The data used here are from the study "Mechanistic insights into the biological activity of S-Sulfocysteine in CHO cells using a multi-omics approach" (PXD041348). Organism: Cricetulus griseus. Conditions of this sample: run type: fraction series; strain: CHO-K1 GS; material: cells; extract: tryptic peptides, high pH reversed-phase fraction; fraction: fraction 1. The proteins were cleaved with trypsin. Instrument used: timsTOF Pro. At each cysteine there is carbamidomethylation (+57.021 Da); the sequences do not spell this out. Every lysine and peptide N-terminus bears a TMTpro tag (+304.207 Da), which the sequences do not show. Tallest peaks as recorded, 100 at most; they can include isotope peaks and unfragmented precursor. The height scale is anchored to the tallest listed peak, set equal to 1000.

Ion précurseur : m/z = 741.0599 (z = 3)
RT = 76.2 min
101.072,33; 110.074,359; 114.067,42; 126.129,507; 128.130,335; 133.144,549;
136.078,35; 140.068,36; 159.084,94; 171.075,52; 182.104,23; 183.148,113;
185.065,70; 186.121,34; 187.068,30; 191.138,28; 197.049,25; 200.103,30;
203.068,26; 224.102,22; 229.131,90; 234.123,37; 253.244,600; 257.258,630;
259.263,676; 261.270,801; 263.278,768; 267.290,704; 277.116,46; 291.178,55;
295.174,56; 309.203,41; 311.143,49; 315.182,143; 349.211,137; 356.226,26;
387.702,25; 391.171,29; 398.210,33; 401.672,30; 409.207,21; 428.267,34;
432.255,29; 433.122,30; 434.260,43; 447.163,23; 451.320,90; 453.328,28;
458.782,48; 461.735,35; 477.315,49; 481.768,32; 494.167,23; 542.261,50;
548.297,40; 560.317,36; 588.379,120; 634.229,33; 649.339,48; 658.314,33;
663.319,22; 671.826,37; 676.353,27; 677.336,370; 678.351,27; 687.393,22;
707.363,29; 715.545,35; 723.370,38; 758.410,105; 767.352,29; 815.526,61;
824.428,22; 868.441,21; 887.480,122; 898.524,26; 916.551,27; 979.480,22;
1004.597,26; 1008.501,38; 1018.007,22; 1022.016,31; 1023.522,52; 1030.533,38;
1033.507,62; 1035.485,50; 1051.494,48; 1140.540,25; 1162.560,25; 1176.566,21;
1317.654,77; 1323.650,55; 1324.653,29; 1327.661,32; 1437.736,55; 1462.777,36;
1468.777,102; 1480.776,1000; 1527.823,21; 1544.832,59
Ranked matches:
* EGGEPITDDSTNLHK, good, 90%
Formula: C82[13C]14H155N21[15N]4O34
Explained intensity: 25%
Bonds covered: 7 of 14
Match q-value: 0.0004
Order not shown by the fragments: P5-I6, T7-S10, T11-L13
Peak annotations:
reporter ion 133.144
reporter ion 126.129
b4 677.336
imm. H 110.074
reporter ion 128.130
b6 887.480
y2 588.379
y1 451.320
y9-17 1317.654
y11 1544.832
y5^2 458.782
b1 434.260
b3 548.297
y5 916.551
y11-17 1527.823